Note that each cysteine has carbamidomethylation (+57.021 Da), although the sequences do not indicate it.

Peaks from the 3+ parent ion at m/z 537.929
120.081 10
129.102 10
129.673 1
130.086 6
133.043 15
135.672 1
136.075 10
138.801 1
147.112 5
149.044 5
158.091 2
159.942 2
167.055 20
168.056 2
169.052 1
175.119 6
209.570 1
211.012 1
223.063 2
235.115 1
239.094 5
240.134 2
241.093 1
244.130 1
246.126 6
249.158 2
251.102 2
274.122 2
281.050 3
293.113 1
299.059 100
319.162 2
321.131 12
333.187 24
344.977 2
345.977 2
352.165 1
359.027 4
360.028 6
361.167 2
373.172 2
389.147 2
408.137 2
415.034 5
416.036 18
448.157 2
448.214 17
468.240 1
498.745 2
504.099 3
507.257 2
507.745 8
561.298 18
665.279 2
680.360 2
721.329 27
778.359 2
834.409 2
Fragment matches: y1+ +R 175.119 | y3+ +GT 333.187 | y4+ +D 448.214 | y5+ +L 561.298 | y6+ +C 721.329 | y6++ 361.167 | y7+ +L 834.409 | b3+ +EKD 373.172 | b5+ +YE 665.279 | b6+ +L 778.359 | y1-NH3+ 158.091 | y6-H2O++ 352.165 | b2-H2O+ 240.134 | int(CLD) 389.147 | int(DYE) 408.137 | imm(C(cam)) 133.043 | imm(Y) 136.075
Best hit: EKDYELLCLDGTR (near certain, 99%)
PTMs: only the fixed ones
Molecular formula: C68H110N18O25S
Taxon: Homo sapiens
Observed mass: 1610.765 Da
Termini: one end was not made by the enzyme
Residues whose order the peaks leave open: E1-D3, Y4-E5, G11-T12

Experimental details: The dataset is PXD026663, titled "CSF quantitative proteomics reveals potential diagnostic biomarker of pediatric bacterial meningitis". Source organism: Homo sapiens. The sample: material: cerebrospinal fluid. The protease used was trypsin. Acquisition was done on Q Exactive. Fragment m/z values are singly charged equivalents where a charge could be assigned, and as recorded otherwise.